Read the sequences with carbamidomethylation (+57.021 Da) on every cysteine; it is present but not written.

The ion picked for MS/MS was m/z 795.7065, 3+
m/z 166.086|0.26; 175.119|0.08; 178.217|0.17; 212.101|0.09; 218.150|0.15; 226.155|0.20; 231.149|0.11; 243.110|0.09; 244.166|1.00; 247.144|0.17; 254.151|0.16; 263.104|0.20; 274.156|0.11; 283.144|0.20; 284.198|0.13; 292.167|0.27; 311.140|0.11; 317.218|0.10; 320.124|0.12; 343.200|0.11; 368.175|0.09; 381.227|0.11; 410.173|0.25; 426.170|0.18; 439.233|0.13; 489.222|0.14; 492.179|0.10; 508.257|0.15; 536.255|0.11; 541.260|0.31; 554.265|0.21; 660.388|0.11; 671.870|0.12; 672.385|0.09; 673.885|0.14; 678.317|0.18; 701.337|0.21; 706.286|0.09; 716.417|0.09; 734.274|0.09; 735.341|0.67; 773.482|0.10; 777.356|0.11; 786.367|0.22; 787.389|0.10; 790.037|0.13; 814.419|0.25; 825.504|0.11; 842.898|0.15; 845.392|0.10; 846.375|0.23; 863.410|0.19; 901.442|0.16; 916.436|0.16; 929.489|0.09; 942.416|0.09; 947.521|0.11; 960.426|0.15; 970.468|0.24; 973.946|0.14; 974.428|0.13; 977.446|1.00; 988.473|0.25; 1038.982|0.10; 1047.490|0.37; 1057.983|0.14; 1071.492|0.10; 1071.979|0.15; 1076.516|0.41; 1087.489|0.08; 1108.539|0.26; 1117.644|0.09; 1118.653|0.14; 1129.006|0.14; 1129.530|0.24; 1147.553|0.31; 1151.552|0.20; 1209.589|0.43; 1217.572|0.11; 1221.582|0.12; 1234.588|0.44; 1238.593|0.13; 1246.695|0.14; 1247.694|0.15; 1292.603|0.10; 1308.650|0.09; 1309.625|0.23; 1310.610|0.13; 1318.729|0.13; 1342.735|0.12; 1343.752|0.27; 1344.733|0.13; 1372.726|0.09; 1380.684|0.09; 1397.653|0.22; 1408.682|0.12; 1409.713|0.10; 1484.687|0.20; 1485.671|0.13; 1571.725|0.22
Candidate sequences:
  KYFDFLSSYSAVNQGHCHPK (very high, 99%)
Mods: only the fixed ones; Formula: C108H153N29O31S; Calculated monoisotopic mass: 2384.1008 Da; Precursor mass error: -1.3 ppm; Share of listed intensity explained: 63%; Bonds covered: 18 of 19; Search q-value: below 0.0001; From protein: Ornithine aminotransferase, mitochondrial (OAT, P04181); Residues: 77-96; Measured neutral mass: 2384.098 Da
Marked peaks:
226.155  y2-18
243.110  NQ internal
244.166  y2
263.104  FD internal
274.156  b2-18
292.167  b2
311.140  YF internal
368.175  y6^2
381.227  y3
410.173  FDF internal
426.170  YFD internal
439.233  b3
489.222  y8^2
492.179  GHCH internal
536.255  b4-18
541.260  y4
554.265  b4
678.317  y5
701.337  b5
735.341  y6
777.356  y14-18^2
786.367  y14^2
790.037  prec-17^3
814.419  b6
842.898  y15^2
845.392  b15-18^2
846.375  y7-17
863.410  y7
901.442  b7
916.436  y16^2
960.426  y8-17
970.468  b8-18
973.946  y17^2
977.446  y8
988.473  b8
1038.982  y18-17^2
1047.490  y18^2
1071.492  b18^2
1076.516  y9
1129.006  y19^2
1147.553  y10
1151.552  b9
1217.572  y11-17
1234.588  y11
1238.593  b10
1292.603  b11-17
1309.625  b11
1397.653  y12
1408.682  b12
1484.687  y13
1571.725  y14

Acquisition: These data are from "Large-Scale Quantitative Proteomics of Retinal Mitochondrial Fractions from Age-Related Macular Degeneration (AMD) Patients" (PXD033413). Taxon: Homo sapiens. Experimental condition: material: retinal pigment epithelium, organelle-enriched fraction; clinical group: early AMD (Minnesota Grading System stage 2). Proteolysis was carried out with trypsin. Instrument of acquisition: Orbitrap Fusion Lumos.